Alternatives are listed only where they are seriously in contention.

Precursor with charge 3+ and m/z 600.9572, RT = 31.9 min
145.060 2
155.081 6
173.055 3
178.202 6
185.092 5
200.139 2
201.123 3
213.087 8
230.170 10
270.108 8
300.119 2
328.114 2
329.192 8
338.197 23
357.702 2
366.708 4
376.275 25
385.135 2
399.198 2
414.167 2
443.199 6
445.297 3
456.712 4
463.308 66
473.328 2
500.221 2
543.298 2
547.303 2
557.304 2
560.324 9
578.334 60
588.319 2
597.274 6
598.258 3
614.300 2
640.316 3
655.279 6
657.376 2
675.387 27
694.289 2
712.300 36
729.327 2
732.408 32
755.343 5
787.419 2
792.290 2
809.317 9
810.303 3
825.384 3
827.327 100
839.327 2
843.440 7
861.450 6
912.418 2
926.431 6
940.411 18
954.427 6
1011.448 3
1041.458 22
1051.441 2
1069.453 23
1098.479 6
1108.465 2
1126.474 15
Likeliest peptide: DGGGRGPDDLEGPDSK[+229.1629], 99%
Formula: C70[13C]4H118N21[15N]O30
From protein: Protein PRRC2A (Prrc2a, Q7TSC1)
Protein positions: 209-224
Taxon: Mus musculus
Matched peaks: {"145.060": "a2", "155.081": "int GP", "173.055": "b2", "185.092": "int PD-CO", "213.087": "int PD", "230.170": "intact tag", "270.108": "int GPD", "300.119": "int PDS", "328.114": "int PDD", "329.192": "y4-H2O++", "338.197": "y4++", "357.702": "y5-H2O++", "366.708": "y5++", "376.275": "y1", "385.135": "int GPDD", "414.167": "b9++", "443.199": "b5", "445.297": "y2-H2O", "463.308": "y2", "500.221": "b6", "560.324": "y3-H2O", "578.334": "y3", "597.274": "b7", "657.376": "y4-H2O", "675.387": "y4", "694.289": "b8-H2O", "712.300": "b8", "732.408": "y5", "809.317": "b9-H2O", "810.303": "b9-NH3", "827.327": "b9", "843.440": "y6-H2O", "861.450": "y6", "912.418": "a10", "940.411": "b10", "1041.458": "a11", "1051.441": "b11-H2O", "1069.453": "b11", "1098.479": "a12", "1108.465": "b12-H2O", "1126.474": "b12"}

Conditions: The biological material was derived from Mus musculus. Enzymatic digestion was performed using trypsin. The measurements used Orbitrap Fusion Lumos as the mass spectrometer and HCD for fragmentation.